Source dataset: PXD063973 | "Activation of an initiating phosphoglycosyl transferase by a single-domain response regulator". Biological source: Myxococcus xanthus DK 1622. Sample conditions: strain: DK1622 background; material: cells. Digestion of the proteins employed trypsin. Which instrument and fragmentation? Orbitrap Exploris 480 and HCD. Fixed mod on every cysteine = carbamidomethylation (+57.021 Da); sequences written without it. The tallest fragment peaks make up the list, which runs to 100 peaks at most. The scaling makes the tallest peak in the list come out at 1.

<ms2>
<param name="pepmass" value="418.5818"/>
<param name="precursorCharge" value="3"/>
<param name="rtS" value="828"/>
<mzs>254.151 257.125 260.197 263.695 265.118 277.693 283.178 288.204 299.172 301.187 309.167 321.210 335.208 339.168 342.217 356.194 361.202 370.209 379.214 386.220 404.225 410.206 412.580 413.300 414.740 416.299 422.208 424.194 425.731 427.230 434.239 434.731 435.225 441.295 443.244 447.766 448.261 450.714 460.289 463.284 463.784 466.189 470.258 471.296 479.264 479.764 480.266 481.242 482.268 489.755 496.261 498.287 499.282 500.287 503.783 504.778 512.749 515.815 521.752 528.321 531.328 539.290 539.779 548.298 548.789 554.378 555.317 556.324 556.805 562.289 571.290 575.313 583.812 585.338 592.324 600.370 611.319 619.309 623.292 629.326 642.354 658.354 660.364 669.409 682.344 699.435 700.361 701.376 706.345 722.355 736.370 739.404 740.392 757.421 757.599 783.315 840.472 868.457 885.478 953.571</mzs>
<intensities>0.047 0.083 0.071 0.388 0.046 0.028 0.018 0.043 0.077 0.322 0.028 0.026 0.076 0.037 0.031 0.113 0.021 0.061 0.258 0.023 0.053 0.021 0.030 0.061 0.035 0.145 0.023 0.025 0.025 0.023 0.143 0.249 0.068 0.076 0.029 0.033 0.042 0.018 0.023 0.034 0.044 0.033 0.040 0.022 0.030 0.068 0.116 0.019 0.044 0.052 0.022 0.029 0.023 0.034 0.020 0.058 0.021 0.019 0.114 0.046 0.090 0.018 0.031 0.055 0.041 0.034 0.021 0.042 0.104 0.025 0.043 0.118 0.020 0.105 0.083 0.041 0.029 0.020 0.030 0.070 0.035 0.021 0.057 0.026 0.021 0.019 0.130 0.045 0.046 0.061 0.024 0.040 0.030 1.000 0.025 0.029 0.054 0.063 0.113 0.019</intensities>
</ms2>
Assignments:
ion	m/z
b5^2	277.693
y3-H2O	283.178
y3	301.187
b6^2	335.208
precursor-H2O^3	412.580
a4	413.300
b4	441.295
y5	471.296
y6	528.321
b5	554.378
y7	585.338
b6	669.409
y8-H2O	682.344
y8	700.361
b9	840.472
b10	953.571
Candidate: RKGVLDGGGLPGK
Confidence: 90%
Calculated mass: 1252.7252 Da
Precursor error: -1.3 ppm
Explained intensity: 16%
Protein: DNA gyrase subunit B (gyrB, O33367)
Location: 406-418
Species: Myxococcus xanthus
Probable co-eluting peptide: AANLQPEDLRK [z=3] - b3 257.125, b4 370.209, y3 416.299, y4 531.328, y6 757.421, y7 885.478